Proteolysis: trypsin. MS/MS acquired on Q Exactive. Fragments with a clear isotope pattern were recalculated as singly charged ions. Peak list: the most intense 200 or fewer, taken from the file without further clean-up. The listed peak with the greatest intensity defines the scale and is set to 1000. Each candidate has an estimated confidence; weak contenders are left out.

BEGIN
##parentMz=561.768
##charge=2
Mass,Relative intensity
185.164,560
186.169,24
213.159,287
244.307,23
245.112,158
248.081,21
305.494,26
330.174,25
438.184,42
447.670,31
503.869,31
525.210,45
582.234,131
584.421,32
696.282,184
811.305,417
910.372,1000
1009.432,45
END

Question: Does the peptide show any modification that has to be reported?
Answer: No, there is none to report.

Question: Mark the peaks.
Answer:
  185.164 a2
  186.169 a2 13C
  213.159 b2
  438.184 y4
  525.210 y5
  582.234 y6
  696.282 y7
  811.305 y8
  910.372 y9
  1009.432 y10

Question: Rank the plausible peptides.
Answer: LVVDNGSGMCK
How sure: 99%
Competing matches: none

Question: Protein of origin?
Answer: Actin, cytoplasmic 1 (ACTB, P60709), residues 8 to 18; the same sequence is also encoded elsewhere (other genes: 1).

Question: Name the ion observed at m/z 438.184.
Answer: Ion: y4. m/z: 438.184. Corresponds to the last 4 residues (GMCK), charge 1+.

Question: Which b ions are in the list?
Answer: b2.